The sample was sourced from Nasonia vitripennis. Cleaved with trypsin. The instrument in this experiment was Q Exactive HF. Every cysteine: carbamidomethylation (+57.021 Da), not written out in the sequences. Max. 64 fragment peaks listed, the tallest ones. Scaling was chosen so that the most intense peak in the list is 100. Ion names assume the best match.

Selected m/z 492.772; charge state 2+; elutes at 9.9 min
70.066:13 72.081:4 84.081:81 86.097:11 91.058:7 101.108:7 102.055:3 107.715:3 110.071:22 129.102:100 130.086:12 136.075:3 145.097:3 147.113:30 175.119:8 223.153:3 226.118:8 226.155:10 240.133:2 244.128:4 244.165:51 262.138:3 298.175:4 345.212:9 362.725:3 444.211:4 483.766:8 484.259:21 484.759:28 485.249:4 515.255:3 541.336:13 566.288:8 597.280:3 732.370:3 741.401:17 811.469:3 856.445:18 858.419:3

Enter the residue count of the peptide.
It contains 9 residues.

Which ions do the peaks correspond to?
147.113: y1, 244.165: y2, 345.212: y3, 541.336: y5, 741.401: y7, 856.445: y8, 244.128: b2, 444.211: b4, 129.102: y1-H2O, 130.086: y1-NH3, 226.155: y2-H2O, 226.118: b2-H2O, 101.108: a1, 483.766: parent-H2O 2+, 484.259: parent-NH3 2+, 298.175: int(PVT), 70.066: imm P, 72.081: imm V, 84.081: imm K-NH3, 102.055: imm E

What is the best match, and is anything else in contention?
KDAEPVTPK
Estimated confidence: almost certain, 99%

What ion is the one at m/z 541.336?
The m/z 541.336 peak is y5, meaning the last 5 residues (PVTPK), charge 1+.